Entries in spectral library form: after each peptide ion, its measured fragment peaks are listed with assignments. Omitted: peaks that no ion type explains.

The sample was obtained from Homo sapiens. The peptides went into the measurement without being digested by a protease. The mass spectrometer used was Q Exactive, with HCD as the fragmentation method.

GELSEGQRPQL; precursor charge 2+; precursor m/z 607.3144
peak(84.0451, 8) [Imm-E-H2O];
peak(86.0970, 100) [Imm-L/I];
peak(101.0714, 6) [Imm-Q];
peak(102.0554, 12) [Imm-E];
peak(132.1020, 22) [y1];
peak(159.0765, 17) [a2];
peak(187.0714, 46) [b2];
peak(243.1336, 8) [y2-NH3];
peak(300.1555, 16) [b3];
peak(357.2130, 15) [y3];
peak(387.1859, 6) [b4];
peak(457.7392, 20) [y8^2];
peak(513.3150, 14) [y4];
peak(598.3075, 9) [parent-H2O^2];
peak(641.3664, 9) [y5];
peak(698.3931, 57) [y6];
peak(827.4350, 36) [y7];
peak(857.4105, 14) [b8];
peak(896.4573, 7) [y8-H2O];
peak(897.4487, 6) [y8-NH3];
peak(914.4685, 81) [y8];
peak(1027.5566, 13) [y9]
Estimated confidence: almost certain, 99%